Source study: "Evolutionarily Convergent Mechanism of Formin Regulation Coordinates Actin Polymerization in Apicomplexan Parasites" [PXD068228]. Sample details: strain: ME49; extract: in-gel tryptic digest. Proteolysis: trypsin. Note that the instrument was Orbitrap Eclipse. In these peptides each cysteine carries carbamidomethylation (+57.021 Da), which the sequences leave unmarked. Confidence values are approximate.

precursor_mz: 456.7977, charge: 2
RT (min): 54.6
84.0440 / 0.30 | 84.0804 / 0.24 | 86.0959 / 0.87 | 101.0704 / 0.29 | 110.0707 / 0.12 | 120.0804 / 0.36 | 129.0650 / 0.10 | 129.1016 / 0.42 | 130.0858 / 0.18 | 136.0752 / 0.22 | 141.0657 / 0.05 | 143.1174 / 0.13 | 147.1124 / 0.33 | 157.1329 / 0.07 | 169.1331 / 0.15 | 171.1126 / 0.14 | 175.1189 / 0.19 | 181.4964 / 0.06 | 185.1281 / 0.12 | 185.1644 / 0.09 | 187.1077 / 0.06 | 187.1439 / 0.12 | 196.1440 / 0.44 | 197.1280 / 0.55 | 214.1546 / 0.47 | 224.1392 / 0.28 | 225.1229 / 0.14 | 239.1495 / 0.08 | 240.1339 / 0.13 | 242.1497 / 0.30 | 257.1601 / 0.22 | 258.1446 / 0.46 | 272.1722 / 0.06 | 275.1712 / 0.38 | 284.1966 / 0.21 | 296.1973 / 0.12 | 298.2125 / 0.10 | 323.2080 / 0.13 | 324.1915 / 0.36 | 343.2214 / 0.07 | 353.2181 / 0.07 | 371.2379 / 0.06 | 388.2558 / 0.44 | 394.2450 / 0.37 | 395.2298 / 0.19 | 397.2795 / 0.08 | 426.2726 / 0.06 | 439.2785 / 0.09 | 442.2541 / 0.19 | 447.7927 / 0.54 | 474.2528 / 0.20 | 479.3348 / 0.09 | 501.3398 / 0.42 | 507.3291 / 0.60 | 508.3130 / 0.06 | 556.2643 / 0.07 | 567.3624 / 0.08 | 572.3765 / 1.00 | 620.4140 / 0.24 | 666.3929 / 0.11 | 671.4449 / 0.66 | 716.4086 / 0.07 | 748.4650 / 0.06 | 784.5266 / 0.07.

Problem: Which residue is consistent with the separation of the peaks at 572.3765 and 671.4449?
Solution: Gap of 99.0684 observed, consistent with residue mass 99.0684 for valine (V).

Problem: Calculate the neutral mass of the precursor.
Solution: In daltons, 911.581, from (m/z − 1.00728) × 2.

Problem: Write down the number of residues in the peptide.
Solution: It contains 8 residues.

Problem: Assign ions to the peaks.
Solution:
147.1124  y1
275.1712  y2
388.2558  y3
501.3398  y4
572.3765  y5
671.4449  y6
784.5266  y7
242.1497  b2
129.1016  y1-H2O
130.0858  y1-NH3
257.1601  y2-H2O
258.1446  y2-NH3
224.1392  b2-H2O
225.1229  b2-NH3
323.2080  b3-H2O
324.1915  b3-NH3
394.2450  b4-H2O
395.2298  b4-NH3
507.3291  b5-H2O
508.3130  b5-NH3
620.4140  b6-H2O
748.4650  b7-H2O
101.0704  a1
214.1546  a2
447.7927  parent-H2O++
143.1174  VA-CO internal
157.1329  AL-CO internal
171.1126  VA internal
185.1281  AL internal
284.1966  LVA internal
298.2125  ALL internal
397.2795  LVAL internal
426.2726  ALLQ internal
84.0440  immonium Q-NH3
84.0804  immonium K-NH3
86.0959  immonium L/I

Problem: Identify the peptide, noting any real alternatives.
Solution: QLVALLQK
Confidence: near certain, 99%

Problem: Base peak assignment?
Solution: The m/z 572.3765 peak is y5, meaning the last 5 residues (ALLQK), charge 1+.

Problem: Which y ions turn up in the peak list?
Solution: y1, y2, y3, y4, y5, y6 and y7.

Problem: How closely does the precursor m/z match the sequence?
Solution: Computed m/z 456.7975, giving +0.5 ppm error.